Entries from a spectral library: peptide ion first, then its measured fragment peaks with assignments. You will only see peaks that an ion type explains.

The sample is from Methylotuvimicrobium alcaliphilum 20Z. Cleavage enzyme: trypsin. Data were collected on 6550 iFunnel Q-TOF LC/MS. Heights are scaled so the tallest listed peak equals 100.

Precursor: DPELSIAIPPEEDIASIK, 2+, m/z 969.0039
1098.570:100 y10
839.452:56 b8
726.367:55 b7
637.318:24 b6-H2O
1211.653:18 y11
455.212:16 b4
1283.707:15 y12 iso1
342.127:15 b3
542.246:14 b5
524.232:13 b5-H2O
340.184:12 int(PEL)
1282.694:12 y12
708.358:11 b7-H2O
821.438:10 b8-H2O
655.328:9 b6
147.113:5 y1
86.096:5 imm. L/I
698.373:5 a7
324.155:5 int(PPE)
811.456:5 a8
427.216:4 a4
437.205:4 b4-H2O
531.347:4 y5
1001.506:4 y9
Est. probability: 0.99